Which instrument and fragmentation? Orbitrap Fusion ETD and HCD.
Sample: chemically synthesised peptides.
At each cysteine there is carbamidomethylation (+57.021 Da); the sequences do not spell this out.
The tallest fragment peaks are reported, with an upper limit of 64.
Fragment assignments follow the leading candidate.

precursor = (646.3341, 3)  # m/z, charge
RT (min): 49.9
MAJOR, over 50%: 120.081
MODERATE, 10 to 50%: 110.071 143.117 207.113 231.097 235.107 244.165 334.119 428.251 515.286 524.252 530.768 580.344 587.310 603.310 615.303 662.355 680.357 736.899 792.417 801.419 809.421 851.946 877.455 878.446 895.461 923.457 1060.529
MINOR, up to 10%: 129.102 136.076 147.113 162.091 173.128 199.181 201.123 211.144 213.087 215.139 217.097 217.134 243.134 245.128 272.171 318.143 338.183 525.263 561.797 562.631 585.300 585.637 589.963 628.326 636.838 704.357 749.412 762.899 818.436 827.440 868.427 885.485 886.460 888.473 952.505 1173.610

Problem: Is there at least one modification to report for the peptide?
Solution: No, none.

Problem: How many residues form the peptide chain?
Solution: It contains 17 residues.

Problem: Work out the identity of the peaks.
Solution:
110.071: imm H
120.081: imm F
129.102: y1-18
147.113: y1
173.128: int LS-28
201.123: int LS
207.113: a2
213.087: int TE-18
215.139: int EL-28
217.097: b2-18
231.097: int TE
235.107: b2
243.134: int EL
244.165: y2
318.143: b3-18
428.251: y4
515.286: y5
530.768: y9(2+)
587.310: y10(2+)
628.326: y11-17(2+)
636.838: y11(2+)
662.355: y6
680.357: y12(2+)
736.899: y13(2+)
801.419: y14(2+)
809.421: y7
851.946: y15(2+)
877.455: b8
886.460: y16-18(2+)
895.461: y16(2+)
923.457: y8
1060.529: y9
1173.610: y10

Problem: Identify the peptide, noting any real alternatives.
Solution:
1. FSTELSVLHNFFSPSPK (prob. 99%)

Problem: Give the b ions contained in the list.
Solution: b2 and b8.

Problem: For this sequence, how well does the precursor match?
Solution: m/z (calc) = 646.3316; error = +3.8 ppm.